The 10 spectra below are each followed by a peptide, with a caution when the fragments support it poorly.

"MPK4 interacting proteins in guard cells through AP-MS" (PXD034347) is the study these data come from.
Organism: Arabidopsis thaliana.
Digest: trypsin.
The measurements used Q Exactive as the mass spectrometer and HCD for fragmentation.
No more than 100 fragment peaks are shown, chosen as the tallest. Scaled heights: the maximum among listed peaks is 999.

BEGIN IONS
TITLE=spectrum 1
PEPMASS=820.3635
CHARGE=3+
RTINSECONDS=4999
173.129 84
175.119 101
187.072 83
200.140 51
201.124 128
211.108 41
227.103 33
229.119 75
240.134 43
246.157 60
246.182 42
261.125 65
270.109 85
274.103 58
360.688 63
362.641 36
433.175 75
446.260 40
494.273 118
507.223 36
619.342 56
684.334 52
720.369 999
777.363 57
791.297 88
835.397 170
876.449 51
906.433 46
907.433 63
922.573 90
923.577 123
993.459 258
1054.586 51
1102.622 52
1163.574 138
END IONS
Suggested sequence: GEFPGDYGWDTAGLSADPETFAR
Posterior probability: 90%
Alternative assignments: nothing close
Chemical formula: C110H151N27O38
Monoisotopic mass: 2458.0713 Da
Mass error: -1.1 ppm
Share of listed intensity explained: 69%
Marked peaks: y6 = 720.369, y9 = 993.459, y7 = 835.397, y11 = 1163.574, LS internal = 201.124, y4 = 494.273, y1 = 175.119, PGD internal = 270.109, LS-28 internal = 173.129, b2 = 187.072, PGDY internal = 433.175, y6^2+ = 360.688, y2 = 246.157, SAD internal = 274.103, y8 = 906.433, PE internal = 227.103

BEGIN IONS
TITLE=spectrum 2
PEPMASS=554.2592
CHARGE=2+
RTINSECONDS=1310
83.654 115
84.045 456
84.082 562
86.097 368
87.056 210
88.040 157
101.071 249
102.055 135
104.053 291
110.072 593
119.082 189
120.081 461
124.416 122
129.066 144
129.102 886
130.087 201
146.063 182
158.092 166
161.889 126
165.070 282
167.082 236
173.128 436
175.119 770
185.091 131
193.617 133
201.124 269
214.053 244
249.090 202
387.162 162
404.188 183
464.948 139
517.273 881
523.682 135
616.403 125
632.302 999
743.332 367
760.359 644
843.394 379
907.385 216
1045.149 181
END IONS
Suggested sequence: VTM[Oxidation]QN[Deamidated]LNDR
Posterior probability: 99%
Alternative assignments: nothing close
Chemical formula: C43H74N14O18S
Monoisotopic mass: 1106.5026 Da
Mass error: +1.1 ppm
Share of listed intensity explained: 56%
Marked peaks: y5 = 632.302, y4 = 517.273, y1 = 175.119, y6 = 760.359, Imm-Q-17 = 84.045, a2 = 173.128, y7-64 = 843.394, Imm-L/I = 86.097, y6-17 = 743.332, Imm-M = 104.053, b2 = 201.124, Imm-Q = 101.071, Imm-N = 87.056, TM[Oxidation] internal = 249.090, y3 = 404.188, y1-17 = 158.092, y3-17 = 387.162, Imm-D = 88.040

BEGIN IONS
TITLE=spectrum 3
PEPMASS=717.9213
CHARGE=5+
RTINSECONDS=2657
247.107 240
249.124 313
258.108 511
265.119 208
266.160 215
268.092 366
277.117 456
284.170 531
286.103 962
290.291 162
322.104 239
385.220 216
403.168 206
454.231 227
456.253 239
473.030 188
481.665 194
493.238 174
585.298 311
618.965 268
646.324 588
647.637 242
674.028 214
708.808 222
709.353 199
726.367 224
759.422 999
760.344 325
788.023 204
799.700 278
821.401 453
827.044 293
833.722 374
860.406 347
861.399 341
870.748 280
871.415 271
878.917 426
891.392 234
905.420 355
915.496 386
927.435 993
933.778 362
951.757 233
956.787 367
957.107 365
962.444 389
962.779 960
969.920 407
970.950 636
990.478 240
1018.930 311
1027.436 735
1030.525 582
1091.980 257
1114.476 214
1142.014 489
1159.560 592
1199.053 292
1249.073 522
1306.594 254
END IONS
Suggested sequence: DSTYSM[Oxidation]SSTLTLTKDEYERHNSYTC[Propionamide]EATHK
Posterior probability: 35%
Alternative assignments: nothing close
Marked peaks: b3-18 = 286.103, y24^3+ 13C = 962.779, y16^2+ = 1027.436, y2 = 284.170, y20^2+ = 1249.073, y18^2+ = 1142.014, y15^2+ = 969.920, y24^3+ = 962.444, y14^2+ = 905.420, y7 = 860.406, y16-17^2+ = 1018.930, y5 = 585.298, y21^3+ = 870.748, SM[Oxidation]S internal = 322.104, y4 = 456.253, y3 = 385.220, y2-18 = 266.160, b20^3+ = 788.023

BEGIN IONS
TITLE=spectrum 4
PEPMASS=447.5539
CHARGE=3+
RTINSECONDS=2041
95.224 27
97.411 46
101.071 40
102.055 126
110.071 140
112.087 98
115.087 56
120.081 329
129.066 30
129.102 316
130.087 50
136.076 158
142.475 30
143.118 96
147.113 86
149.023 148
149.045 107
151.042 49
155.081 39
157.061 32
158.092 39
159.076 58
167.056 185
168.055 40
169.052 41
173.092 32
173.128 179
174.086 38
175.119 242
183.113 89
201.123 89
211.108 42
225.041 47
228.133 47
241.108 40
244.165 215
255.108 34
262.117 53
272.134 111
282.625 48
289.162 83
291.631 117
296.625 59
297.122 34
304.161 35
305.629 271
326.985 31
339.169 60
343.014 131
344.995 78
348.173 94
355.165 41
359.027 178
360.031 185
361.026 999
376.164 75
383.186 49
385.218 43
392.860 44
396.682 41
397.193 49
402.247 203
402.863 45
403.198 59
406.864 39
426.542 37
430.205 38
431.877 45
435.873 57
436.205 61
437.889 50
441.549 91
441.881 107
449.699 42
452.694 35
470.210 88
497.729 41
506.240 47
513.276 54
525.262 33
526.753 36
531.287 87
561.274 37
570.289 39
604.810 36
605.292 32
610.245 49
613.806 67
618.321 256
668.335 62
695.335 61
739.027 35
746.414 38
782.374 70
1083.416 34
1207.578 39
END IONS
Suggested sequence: NSKIEISELNR plus a calcium ion in place of two protons (+37.947 Da), site not determined
Posterior probability: 90%
Alternative assignments: nothing close
Marked peaks: b5^2+ = 305.629, y5 = 618.321, y1 = 175.119, y3 = 402.247, Imm-E = 102.055, y2-17 = 272.134, parent-17^3+ = 441.881, Imm-R-17 = 112.087, parent-18^3+ = 441.549, b8^2+ = 470.210, y4 = 531.287, y2 = 289.162, y10^2+ = 613.806, b5-18^2+ = 296.625, y4-18 = 513.276, b5 = 610.245, y8^2+ = 506.240, y3-17 = 385.218, y7^2+ = 449.699, y8-17^2+ = 497.729, b7-18^2+ = 396.682, y1-17 = 158.092, y9^2+ = 570.289, a2 = 174.086, y10-18^2+ = 604.810, b9^2+ = 526.753, y10-17^2+ = 605.292

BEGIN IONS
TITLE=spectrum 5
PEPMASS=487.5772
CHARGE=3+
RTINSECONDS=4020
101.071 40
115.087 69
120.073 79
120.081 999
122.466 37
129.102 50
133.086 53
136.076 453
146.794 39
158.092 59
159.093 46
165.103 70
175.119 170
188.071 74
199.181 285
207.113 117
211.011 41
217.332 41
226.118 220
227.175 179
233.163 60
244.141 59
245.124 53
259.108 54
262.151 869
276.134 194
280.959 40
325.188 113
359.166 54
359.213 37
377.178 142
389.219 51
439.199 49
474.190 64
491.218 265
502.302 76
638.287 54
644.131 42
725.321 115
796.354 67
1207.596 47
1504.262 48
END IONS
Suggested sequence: LIFQYASFNN[Deamidated]SR
Posterior probability: 99%
Alternative assignments: nothing close
Chemical formula: C67H97N17O20
Monoisotopic mass: 1459.7096 Da
Mass error: +0.1 ppm
Share of listed intensity explained: 76%
Marked peaks: Imm-F = 120.081, y2 = 262.151, Imm-Y = 136.076, a2 = 199.181, y4 = 491.218, FQ internal = 276.134, b2 = 227.175, y1 = 175.119, y3 = 377.178, y6 = 725.321, b4 = 502.302, y7 = 796.354, y4-17 = 474.190, y2-18 = 244.141, y1-17 = 158.092, y3-18 = 359.166, y5 = 638.287, y2-17 = 245.124, IFQ internal = 389.219, FQY internal = 439.199, Imm-Q = 101.071

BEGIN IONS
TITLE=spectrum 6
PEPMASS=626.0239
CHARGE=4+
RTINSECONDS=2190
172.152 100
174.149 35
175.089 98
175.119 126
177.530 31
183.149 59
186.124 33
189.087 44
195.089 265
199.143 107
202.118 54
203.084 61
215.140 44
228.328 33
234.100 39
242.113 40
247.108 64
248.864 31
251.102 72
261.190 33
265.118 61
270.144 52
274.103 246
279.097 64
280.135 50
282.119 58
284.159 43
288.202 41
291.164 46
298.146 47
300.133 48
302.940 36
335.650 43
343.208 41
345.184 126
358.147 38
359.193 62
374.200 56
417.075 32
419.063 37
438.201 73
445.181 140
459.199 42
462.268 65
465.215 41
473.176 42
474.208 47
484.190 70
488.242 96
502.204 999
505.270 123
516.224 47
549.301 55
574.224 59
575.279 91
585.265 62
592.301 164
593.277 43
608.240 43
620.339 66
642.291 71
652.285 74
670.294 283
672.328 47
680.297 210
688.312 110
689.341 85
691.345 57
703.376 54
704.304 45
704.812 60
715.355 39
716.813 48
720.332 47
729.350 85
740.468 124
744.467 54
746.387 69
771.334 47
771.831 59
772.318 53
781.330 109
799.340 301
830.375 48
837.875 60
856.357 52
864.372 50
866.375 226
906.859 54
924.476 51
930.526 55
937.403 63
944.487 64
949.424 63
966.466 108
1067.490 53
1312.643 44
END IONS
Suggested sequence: HGSYGPAEYDYGHTGYGPSGGSR[Deamidated]K
Posterior probability: 80%
Alternative assignments: nothing close
Marked peaks: b5 = 502.204, b8 = 799.340, b7 = 670.294, b2 = 195.089, y6 = 592.301, b4 = 445.181, y7^2+ = 345.184, y5 = 505.270, b8-18 = 781.330, y10 = 966.466, y5-17 = 488.242, y6-17 = 575.279, y8-17 = 729.350, b7-18 = 652.285, SY internal = 251.102, b5-18 = 484.190, y8 = 746.387, YD internal = 279.097, y10-17 = 949.424, y14-17^2+ 13C = 704.812, b3 = 282.119, y3-17 = 374.200, b17^2+ = 906.859, b6^2+ = 300.133, y7-17 = 672.328, a5 = 474.208, y14-17^2+ = 704.304, b7^2+ = 335.650, YGHT internal = 459.199, DYGH internal = 473.176, GPS internal = 242.113

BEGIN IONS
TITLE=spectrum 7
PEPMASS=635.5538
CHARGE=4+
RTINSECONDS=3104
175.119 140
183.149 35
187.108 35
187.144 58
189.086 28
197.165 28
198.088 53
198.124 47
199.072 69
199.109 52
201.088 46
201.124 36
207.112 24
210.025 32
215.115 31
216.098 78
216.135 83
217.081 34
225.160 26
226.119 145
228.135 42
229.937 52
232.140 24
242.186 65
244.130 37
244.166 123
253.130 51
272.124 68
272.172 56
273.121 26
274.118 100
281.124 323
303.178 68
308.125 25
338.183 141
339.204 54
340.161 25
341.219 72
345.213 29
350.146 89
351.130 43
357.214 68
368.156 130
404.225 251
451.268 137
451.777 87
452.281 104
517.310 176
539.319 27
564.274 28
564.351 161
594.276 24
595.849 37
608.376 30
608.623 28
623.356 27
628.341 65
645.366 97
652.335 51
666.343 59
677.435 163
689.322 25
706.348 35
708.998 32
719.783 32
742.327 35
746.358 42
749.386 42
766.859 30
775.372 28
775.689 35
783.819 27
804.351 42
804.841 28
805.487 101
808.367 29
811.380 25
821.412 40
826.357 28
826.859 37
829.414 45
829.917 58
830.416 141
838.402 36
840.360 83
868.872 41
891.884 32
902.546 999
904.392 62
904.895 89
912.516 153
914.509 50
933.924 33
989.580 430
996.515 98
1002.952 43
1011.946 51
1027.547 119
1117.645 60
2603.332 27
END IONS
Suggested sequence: SKAEAESLYQSKYEELQITAGR plus a calcium ion in place of two protons (+37.947 Da), site not determined
Posterior probability: 40%
Alternative assignments: nothing close
Marked peaks: y4 = 404.225, y5 = 517.310, y1 = 175.119, y6 = 645.366, b2 = 216.135, y3 = 303.178, y6-17 = 628.341, b2-17 = 199.109, b17^2+ = 1011.946, b2-18 = 198.124, b17-18^2+ = 1002.952, b19^3+ = 746.358, b14^2+ = 826.859, b5^2+ = 244.130, y2-17 = 215.115, y20^3+ = 775.372, y2 = 232.140

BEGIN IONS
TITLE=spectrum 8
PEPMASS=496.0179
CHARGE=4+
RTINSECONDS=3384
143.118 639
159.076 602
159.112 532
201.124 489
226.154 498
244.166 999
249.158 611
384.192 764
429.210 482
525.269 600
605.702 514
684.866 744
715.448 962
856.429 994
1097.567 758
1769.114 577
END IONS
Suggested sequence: VNSAGIASALIQHEW[Dioxidation]KPK
Posterior probability: 40%
Alternative assignments: nothing close
Marked peaks: y2 = 244.166, y6 = 856.429, y8 = 1097.567, y11^2+ = 684.866, SA internal = 159.076, b6-17 = 525.269, y2-18 = 226.154, b5 = 429.210

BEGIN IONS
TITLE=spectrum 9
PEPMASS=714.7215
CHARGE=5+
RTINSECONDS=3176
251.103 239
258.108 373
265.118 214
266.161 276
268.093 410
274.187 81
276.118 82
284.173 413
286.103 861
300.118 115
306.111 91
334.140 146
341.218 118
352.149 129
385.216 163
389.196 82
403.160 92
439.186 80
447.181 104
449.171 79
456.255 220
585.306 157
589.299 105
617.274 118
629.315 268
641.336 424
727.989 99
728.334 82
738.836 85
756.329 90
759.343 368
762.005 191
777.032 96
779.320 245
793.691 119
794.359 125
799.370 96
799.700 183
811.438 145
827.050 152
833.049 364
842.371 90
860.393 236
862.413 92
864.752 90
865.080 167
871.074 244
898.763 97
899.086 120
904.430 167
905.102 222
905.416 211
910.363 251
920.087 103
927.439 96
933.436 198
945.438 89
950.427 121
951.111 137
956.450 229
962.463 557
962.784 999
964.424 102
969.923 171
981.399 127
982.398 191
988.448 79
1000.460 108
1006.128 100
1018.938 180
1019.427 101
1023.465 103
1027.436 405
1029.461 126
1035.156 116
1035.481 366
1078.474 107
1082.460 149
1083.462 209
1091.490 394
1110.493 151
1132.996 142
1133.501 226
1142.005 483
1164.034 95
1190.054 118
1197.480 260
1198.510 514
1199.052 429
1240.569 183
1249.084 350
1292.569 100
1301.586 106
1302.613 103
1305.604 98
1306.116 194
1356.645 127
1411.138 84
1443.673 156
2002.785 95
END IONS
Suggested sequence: DSTYSMSSTLTLTKDEYERHNSYTC[Propionamide]EATHK
Posterior probability: 75%
Alternative assignments: nothing close
Marked peaks: b3-18 = 286.103, y24^3+ = 962.463, y18^2+ = 1142.005, y2 = 284.173, y16^2+ = 1027.436, y17^2+ = 1091.490, y6 = 759.343, y26^3+ 13C = 1035.481, y20^3+ = 833.049, y20^2+ = 1249.084, y2-18 = 266.161, y7 = 860.393, y18-17^2+ = 1133.501, y4 = 456.255, y14^2+ = 905.416, y23^3+ = 933.436, y21^2+ 13C = 1306.116, y19^3+ 13C = 799.700, y20-17^2+ = 1240.569, y16-17^2+ = 1018.938, y15^2+ = 969.923, y22^3+ = 904.430, y3 = 385.216, y5 = 585.306, y9 = 1110.493, y17-18^2+ = 1082.460, STY-18 internal = 334.140, y18-18^2+ = 1132.996, STY internal = 352.149, y19-17^2+ = 1190.054, y26^3+ = 1035.156, y8 = 1023.465, y25^3+ = 1006.128, y17^3+ = 727.989, y21^2+ = 1305.604, y19^3+ = 799.370, SMS internal = 306.111, y7-18 = 842.371, a3 = 276.118, b4-18 = 449.171

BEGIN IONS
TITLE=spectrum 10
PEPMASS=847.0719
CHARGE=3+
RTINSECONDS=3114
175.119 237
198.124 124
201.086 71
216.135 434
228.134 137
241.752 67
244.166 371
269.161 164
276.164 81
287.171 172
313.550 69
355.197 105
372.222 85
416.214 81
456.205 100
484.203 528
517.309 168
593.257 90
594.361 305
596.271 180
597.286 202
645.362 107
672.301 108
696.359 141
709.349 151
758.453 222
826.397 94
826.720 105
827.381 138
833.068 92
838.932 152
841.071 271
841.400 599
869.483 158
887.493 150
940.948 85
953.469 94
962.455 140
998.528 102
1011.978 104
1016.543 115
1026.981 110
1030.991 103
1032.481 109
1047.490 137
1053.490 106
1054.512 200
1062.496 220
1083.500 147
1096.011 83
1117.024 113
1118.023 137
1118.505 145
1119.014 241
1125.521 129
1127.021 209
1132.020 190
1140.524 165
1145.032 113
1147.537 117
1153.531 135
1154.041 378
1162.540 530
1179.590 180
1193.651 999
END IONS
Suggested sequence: SKAEAESLYQSKYEELQITAGR with a calcium ion in place of two protons (+37.947 Da) (unlocalised)
Posterior probability: 90%
Alternative assignments: nothing close
Marked peaks: parent-17^3+ = 841.400, y20^2+ = 1162.540, b2 = 216.135, y20-17^2+ = 1154.041, parent-18^3+ = 841.071, b19^2+ = 1119.014, y1 = 175.119, y7 = 758.453, y18^2+ = 1062.496, y19^2+ = 1127.021, y10 = 1179.590, b3 = 287.171, y5 = 517.309, b3-18 = 269.161, y8-18 = 869.483, y8 = 887.493, y19-17^2+ = 1118.505, y19-18^2+ = 1118.023, y20-18^2+ = 1153.531, b2-18 = 198.124, y9 = 1016.543, y17^2+ = 1026.981, b12-17^2+ = 672.301, y6 = 645.362, y18-18^2+ = 1053.490, y9-18 = 998.528, b4 = 416.214, AE internal = 201.086